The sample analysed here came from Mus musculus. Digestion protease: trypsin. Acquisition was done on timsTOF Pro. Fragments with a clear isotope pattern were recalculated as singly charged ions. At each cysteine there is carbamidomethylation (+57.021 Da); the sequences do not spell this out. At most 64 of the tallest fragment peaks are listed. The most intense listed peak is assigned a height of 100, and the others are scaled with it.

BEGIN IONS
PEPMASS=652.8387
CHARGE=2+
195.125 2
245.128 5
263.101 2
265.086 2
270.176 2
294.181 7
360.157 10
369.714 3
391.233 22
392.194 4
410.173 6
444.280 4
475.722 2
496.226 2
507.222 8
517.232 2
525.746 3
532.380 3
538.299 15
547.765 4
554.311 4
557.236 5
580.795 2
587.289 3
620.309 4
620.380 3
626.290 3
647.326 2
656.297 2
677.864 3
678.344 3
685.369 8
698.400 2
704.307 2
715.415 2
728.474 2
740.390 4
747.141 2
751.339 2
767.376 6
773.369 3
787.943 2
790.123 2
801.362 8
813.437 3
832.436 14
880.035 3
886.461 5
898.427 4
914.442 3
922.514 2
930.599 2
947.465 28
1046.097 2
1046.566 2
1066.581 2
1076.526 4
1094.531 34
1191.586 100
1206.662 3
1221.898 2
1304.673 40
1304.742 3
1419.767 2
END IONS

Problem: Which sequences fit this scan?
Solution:
1. LPFDFFFPFK [very high, 99%]

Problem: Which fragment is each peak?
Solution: {"internal PF": 245.128, "internal FD": 263.101, "y2": 294.181, "internal PFD": 360.157, "y3": 391.233, "internal FFP": 392.194, "internal FDF": 410.173, "internal PFDF": 507.222, "y4": 538.299, "y8++": 547.765, "internal FDFF": 557.236, "y9-H2O++": 587.289, "b5": 620.309, "y5": 685.369, "b6": 767.376, "internal PFDFFF": 801.362, "y6": 832.436, "b7": 914.442, "y7": 947.465, "y8-H2O": 1076.526, "y8": 1094.531, "y9": 1191.586, "prec": 1304.673}

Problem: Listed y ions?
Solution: y2, y3, y4, y5, y6, y7, y8 and y9.